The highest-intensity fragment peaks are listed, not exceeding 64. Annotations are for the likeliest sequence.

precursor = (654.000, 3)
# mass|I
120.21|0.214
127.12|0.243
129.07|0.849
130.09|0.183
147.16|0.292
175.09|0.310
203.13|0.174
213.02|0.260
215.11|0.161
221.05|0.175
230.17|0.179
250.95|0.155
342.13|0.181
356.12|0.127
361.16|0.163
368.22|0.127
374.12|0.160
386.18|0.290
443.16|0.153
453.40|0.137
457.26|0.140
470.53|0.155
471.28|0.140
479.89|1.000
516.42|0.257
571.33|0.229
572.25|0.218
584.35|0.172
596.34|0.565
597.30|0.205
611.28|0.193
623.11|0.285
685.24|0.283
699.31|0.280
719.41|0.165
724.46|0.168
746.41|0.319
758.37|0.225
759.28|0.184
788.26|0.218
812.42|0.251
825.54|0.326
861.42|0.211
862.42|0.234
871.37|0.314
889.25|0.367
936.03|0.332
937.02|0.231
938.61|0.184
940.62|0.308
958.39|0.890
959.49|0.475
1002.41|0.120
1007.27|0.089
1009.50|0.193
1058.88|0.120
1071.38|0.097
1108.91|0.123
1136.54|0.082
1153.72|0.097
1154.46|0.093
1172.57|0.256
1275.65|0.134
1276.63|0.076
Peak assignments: 120.21 -> immonium F; 129.07 -> y1-H2O; 147.16 -> y1; 221.05 -> a2; 368.22 -> b3-H2O; 386.18 -> b3; 457.26 -> b4; 479.89 -> y8++; 516.42 -> y4; 685.24 -> b6; 746.41 -> y6; 788.26 -> b7; 861.42 -> y7; 871.37 -> b8-H2O; 889.25 -> b8; 958.39 -> y8; 959.49 -> y8 isotope; 1002.41 -> b9; 1071.38 -> y9; 1172.57 -> y10; 1275.65 -> y11; 1276.63 -> y11 isotope
Proposed sequence: TFHADICTLPDTEKQIK
Probability correct: 0.99
Formula: C86H138N22O28S | Calculated mass: 1958.9772 Da | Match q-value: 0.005 | Source protein: Albumin (ALB, P02769) | Position in protein: 531-547 | Protein's organism: Bos taurus | Observed mass: 1958.978 Da | Cleavage: one end was not made by the enzyme | Order not fixed by the main ion series: T1-H3, D5-I6, T12-E13, K14-I16

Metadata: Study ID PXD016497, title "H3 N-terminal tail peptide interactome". The sample under study is from Xenopus laevis. Conditions of this sample: material: egg extract; extract: biotinylated H3.3 N-terminal tail peptide pull-down, streptavidin beads. enzyme=trypsin. Mass spectrometer Orbitrap Fusion, fragmentation HCD. Fragment masses are of low resolution, good to about 0.5 m/z.